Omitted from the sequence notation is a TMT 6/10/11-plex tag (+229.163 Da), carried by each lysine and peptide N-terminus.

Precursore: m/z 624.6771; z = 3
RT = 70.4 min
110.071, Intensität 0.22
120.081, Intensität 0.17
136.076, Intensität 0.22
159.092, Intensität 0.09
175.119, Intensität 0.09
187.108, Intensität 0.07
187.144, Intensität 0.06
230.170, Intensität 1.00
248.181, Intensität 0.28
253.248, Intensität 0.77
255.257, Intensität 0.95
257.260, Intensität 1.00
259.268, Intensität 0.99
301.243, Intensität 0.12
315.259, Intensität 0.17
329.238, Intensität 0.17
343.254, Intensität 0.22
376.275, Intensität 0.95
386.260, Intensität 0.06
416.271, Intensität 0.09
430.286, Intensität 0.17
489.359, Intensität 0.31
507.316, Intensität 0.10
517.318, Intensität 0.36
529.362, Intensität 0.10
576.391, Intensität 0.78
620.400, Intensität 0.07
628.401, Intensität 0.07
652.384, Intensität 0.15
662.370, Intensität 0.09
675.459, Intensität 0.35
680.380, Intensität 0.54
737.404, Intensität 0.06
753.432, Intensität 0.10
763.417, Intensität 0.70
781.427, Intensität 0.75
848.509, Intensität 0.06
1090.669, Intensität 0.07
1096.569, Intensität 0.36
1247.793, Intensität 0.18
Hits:
- SVLWGTAQLFMHPR [55%]
Neutral mass: 1871.009 Da
Assigned peaks: y1 175.119, b2 416.271, b3 529.362, imm. H 110.071, imm. F 120.081, imm. W 159.092, cleaved tag 230.170

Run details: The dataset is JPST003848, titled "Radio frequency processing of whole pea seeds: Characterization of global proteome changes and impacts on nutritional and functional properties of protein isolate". Species sampled: Lathyrus oleraceus subsp. oleraceus. Experimental condition: material: seed protein isolate. Enzyme used for proteolysis: trypsin. Measured on Q Exactive.